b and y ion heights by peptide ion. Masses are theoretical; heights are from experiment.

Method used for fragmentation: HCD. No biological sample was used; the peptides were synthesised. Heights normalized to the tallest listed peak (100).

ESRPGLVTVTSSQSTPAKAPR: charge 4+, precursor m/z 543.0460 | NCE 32
175.119 : 6 "y1"
217.082 : 3 "b2"
272.172 : 6 "y2"
320.200 : 6 "y6^2"
320.674 : 2 "b6^2"
343.209 : 8 "y3"
370.208 : 4 "b7^2"
373.183 : 3 "b3"
420.732 : 11 "b8^2"
470.267 : 4 "b9^2"
471.304 : 2 "y4"
478.270 : 6 "y9^2"
520.790 : 4 "b10^2"
521.786 : 28 "y10^2"
527.257 : 5 "b5"
542.341 : 2 "y5"
565.302 : 44 "y11^2"
615.826 : 100 "y12^2"
639.394 : 34 "y6"
640.341 : 35 "b6"
665.360 : 18 "y13^2"
715.368 : 3 "b14^2"
715.884 : 21 "y14^2"
739.410 : 24 "b7"
765.892 : 2 "b15^2"
827.473 : 15 "y8"
840.457 : 16 "b8"
939.526 : 7 "b9"
955.532 : 3 "y9"
1042.564 : 4 "y10"
1129.596 : 3 "y11"
1230.644 : 2 "y12"

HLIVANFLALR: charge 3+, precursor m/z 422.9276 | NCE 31
175.119 : 44 "y1"
236.666 : 4 "y4^2"
251.150 : 30 "b2"
288.203 : 21 "y2"
359.240 : 100 "y3"
364.234 : 8 "b3"
463.303 : 34 "b4"
472.324 : 56 "y4"
534.340 : 20 "b5"
619.393 : 14 "y5"
648.383 : 28 "b6"
795.451 : 8 "b7"

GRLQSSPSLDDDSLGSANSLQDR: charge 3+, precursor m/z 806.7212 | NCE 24
175.119 : 6 "y1"
290.146 : 9 "y2"
418.204 : 14 "y3"
530.773 : 7 "y10^2"
531.289 : 14 "y4"
574.289 : 6 "y11^2"
618.321 : 15 "y5"
629.337 : 23 "b6"
636.297 : 10 "b12^2"
679.813 : 22 "b13^2"
732.363 : 31 "y6"
736.355 : 16 "b14^2"
764.866 : 10 "b15^2"
803.401 : 30 "y7"
808.382 : 8 "b16^2"
813.421 : 7 "b8"
890.433 : 29 "y8"
926.505 : 5 "b9"
947.454 : 100 "y9"
1041.532 : 8 "b10"
1060.538 : 10 "y10"
1147.570 : 6 "y11"
1156.559 : 6 "b11"
1271.586 : 5 "b12"
1358.618 : 9 "b13"

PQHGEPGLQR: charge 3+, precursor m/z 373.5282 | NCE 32
175.119 : 19 "y1"
182.092 : 28 "b3^2"
208.634 : 1 "y3^2"
210.603 : 13 "b4^2"
226.119 : 9 "b2"
275.124 : 28 "b5^2"
285.672 : 65 "y5^2"
303.178 : 26 "y2"
323.651 : 5 "b6^2"
363.178 : 13 "b3"
408.704 : 1 "b8^2"
416.262 : 23 "y3"
420.199 : 10 "b4"
447.233 : 1 "y8^2"
473.283 : 100 "y4"
549.242 : 19 "b5"
570.336 : 77 "y5"
699.378 : 1 "y6"
703.316 : 4 "b7"
756.400 : 4 "y7"

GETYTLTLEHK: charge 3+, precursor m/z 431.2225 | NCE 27
142.589 : 1 "y2^2"
147.113 : 17 "y1"
187.071 : 70 "b2"
263.653 : 8 "y4^2"
284.172 : 42 "y2"
288.119 : 8 "b3"
314.177 : 16 "y5^2"
370.719 : 8 "y6^2"
413.214 : 30 "y3"
421.243 : 24 "y7^2"
502.774 : 22 "y8^2"
526.298 : 47 "y4"
552.230 : 2 "b5"
553.298 : 31 "y9^2"
573.277 : 2 "b10^2"
627.346 : 87 "y5"
740.430 : 44 "y6"
841.478 : 100 "y7"
1004.541 : 5 "y8"

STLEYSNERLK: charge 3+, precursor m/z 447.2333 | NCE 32
147.113 : 13 "y1"
189.087 : 44 "b2"
208.653 : 1 "y3^2"
260.197 : 5 "y2"
302.171 : 1 "b3"
330.195 : 5 "y5^2"
373.711 : 22 "y6^2"
416.298 : 19 "y3"
455.243 : 70 "y7^2"
519.764 : 54 "y8^2"
545.341 : 18 "y4"
576.306 : 44 "y9^2"
626.830 : 4 "y10^2"
659.383 : 35 "y5"
746.416 : 100 "y6"
909.479 : 92 "y7"
1038.521 : 30 "y8"

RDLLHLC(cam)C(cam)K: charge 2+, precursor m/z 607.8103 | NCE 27
147.113 : 34 "y1"
272.135 : 19 "b2"
307.143 : 73 "y2"
318.185 : 14 "b5^2"
374.727 : 14 "b6^2"
385.219 : 48 "b3"
454.742 : 44 "b7^2"
467.174 : 100 "y3"
498.303 : 50 "b4"
534.758 : 63 "b8^2"
580.258 : 65 "y4"
635.362 : 87 "b5"
717.317 : 50 "y5"
748.446 : 74 "b6"
908.477 : 44 "b7"
943.485 : 17 "y7"
1068.508 : 10 "b8"

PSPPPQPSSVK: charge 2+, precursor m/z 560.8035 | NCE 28
147.113 : 1 "y1"
185.092 : 5 "b2"
246.181 : 1 "y2"
282.145 : 1 "b3"
333.213 : 1 "y3"
371.708 : 2 "y7^2"
379.198 : 1 "b4"
420.235 : 10 "y8^2"
468.761 : 100 "y9^2"
512.277 : 4 "y10^2"
517.298 : 2 "y5"
604.309 : 1 "b6"
742.409 : 5 "y7"
839.462 : 8 "y8"
936.515 : 7 "y9"
974.494 : 1 "b10"
1023.547 : 2 "y10"

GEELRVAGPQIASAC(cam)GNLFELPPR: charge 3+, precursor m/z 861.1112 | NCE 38
175.119 : 29 "y1"
187.071 : 11 "b2"
272.172 : 13 "y2"
316.114 : 7 "b3"
369.224 : 100 "y3"
406.717 : 1 "b8^2"
429.198 : 2 "b4"
455.243 : 5 "b9^2"
482.309 : 38 "y4"
519.272 : 13 "b10^2"
575.814 : 5 "b11^2"
585.299 : 13 "b5"
611.351 : 13 "y5"
684.367 : 8 "b6"
755.405 : 22 "b7"
758.420 : 22 "y6"
812.426 : 27 "b8"
871.504 : 9 "y7"
909.479 : 2 "b9"
985.547 : 6 "y8"
1037.537 : 43 "b10"
1042.568 : 19 "y9"
1133.610 : 1 "y21^2"
1150.621 : 7 "b11"
1202.599 : 18 "y10"
1221.659 : 6 "b12"
1273.636 : 10 "y11"
1308.691 : 3 "b13"
1360.668 : 19 "y12"
1379.728 : 3 "b14"
1431.705 : 11 "y13"
1544.789 : 2 "y14"

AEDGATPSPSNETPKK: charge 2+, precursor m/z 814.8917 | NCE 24
147.113 : 2 "y1"
201.087 : 3 "b2"
316.114 : 3 "b3"
372.261 : 10 "y3"
373.135 : 4 "b4"
444.173 : 13 "b5"
473.308 : 5 "y4"
542.785 : 5 "y10^2"
545.220 : 33 "b6"
593.309 : 11 "y11^2"
628.828 : 2 "y12^2"
657.338 : 19 "y13^2"
714.852 : 22 "y14^2"
716.394 : 1 "y6"
729.305 : 5 "b8"
900.479 : 14 "y8"
913.390 : 1 "b10"
987.511 : 3 "y9"
1084.563 : 100 "y10"
1156.475 : 3 "b12"
1185.611 : 23 "y11"
1256.648 : 3 "y12"
1257.523 : 6 "b13"
1313.670 : 1 "y13"
1428.697 : 2 "y14"
1482.671 : 2 "b15"